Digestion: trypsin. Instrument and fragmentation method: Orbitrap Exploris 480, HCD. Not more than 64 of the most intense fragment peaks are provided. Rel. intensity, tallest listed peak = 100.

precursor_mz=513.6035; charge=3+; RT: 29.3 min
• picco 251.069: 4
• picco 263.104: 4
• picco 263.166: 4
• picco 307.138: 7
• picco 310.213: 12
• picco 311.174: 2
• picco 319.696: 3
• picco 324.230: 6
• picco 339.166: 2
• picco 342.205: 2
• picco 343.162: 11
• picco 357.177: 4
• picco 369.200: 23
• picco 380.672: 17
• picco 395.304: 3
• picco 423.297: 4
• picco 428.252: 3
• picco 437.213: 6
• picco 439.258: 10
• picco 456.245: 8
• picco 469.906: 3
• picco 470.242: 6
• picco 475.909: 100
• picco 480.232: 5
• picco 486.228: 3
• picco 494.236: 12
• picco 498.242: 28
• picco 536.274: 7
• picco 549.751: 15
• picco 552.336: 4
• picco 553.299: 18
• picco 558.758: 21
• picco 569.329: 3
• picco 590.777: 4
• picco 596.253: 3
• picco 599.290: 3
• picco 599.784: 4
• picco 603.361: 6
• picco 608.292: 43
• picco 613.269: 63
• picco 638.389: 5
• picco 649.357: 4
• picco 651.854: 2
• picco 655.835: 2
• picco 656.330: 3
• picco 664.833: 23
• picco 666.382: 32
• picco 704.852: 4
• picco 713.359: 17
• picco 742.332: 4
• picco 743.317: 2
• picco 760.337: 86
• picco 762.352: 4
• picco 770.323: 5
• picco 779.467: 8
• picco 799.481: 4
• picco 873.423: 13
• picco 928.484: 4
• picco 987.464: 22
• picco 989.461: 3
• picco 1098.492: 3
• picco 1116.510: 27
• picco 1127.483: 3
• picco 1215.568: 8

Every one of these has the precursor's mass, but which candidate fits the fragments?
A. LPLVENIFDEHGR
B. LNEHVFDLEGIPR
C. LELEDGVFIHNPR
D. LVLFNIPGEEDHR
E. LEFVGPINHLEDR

Option: A; peptide: LPLVENIFDEHGR.

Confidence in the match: 0.99
Fragment matches: y12(3+) = 475.909 | y6 = 760.337 | y5 = 613.269 | y10(2+) = 608.292 | b6 = 666.382 | y4 = 498.242 | y9 = 1116.510 | y11(2+) = 664.833 | y3 = 369.200 | y8 = 987.464 | y9(2+) = 558.758 | internal-PLVEN = 553.299 | y12(2+) = 713.359 | y6(2+) = 380.672 | y9-18(2+) = 549.751 | y7 = 873.423 | y8(2+) = 494.236 | internal-PLV = 310.213 | internal-VEN = 343.162 | internal-PLVE = 439.258 | y10 = 1215.568 | internal-LVEN = 456.245 | b7 = 779.467 | y5(2+) = 307.138 | y7(2+) = 437.213 | b3 = 324.230 | a6 = 638.389 | y4-18 = 480.232 | y10-17(2+) = 599.784 | b6-17 = 649.357 | internal-ENI = 357.177 | b5 = 552.336 | internal-FD = 263.104 | b4 = 423.297 | y12-17(2+) = 704.852 | y6-18 = 742.332 | y9-18 = 1098.492 | a4 = 395.304 | y10-18(2+) = 599.290 | y6-17 = 743.317 | internal-LVE = 342.205 | internal-ENI-18 = 339.166 | y11-18(2+) = 655.835